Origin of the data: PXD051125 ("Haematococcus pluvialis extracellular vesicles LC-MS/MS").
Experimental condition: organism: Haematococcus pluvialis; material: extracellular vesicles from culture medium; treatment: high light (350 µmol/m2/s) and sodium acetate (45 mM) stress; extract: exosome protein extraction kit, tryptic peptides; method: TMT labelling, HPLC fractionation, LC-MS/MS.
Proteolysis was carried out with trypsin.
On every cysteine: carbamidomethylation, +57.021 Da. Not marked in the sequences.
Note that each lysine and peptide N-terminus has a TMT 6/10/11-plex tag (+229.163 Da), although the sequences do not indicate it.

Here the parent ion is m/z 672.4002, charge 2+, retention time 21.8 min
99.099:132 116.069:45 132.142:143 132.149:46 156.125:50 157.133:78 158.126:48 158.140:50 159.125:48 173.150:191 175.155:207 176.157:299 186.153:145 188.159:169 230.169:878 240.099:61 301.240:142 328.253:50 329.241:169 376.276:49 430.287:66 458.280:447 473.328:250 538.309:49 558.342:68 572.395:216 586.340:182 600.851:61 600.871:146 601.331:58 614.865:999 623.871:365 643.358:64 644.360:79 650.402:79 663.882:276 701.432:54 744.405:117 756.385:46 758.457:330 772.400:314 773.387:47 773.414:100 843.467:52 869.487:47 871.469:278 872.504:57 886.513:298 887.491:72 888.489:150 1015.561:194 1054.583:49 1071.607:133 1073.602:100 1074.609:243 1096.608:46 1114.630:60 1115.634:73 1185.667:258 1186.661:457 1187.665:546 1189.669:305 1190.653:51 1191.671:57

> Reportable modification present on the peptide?
No modifications to list.

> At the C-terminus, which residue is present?
P = proline.

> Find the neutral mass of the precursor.
By the relation M = (m/z − 1.00728) × 2, M is 1342.786 Da.

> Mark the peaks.
y1 +P = 116.069; y2 +K = 473.328; y3 +V = 572.395; y4 +E = 701.432; y5 +G = 758.457; y6 +Q = 886.513; y7 +E = 1015.561; b1 +V = 329.241; b2 +E = 458.280; b3 +Q = 586.340; b4 +G = 643.358; b5 +E = 772.400; b6 +V = 871.469; b7 2+ +K = 614.865; y6-NH3 = 869.487; a1 = 301.240; a2 = 430.287; a3 = 558.342; a5 = 744.405; p-NH3 2+ = 663.882; cleaved tag = 230.169

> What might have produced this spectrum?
{"VEQGEVKP": 0.99}

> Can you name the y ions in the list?
y1, y2, y3, y4, y5, y6 and y7.

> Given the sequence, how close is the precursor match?
-0.3 ppm, based on a calculated m/z of 672.4004.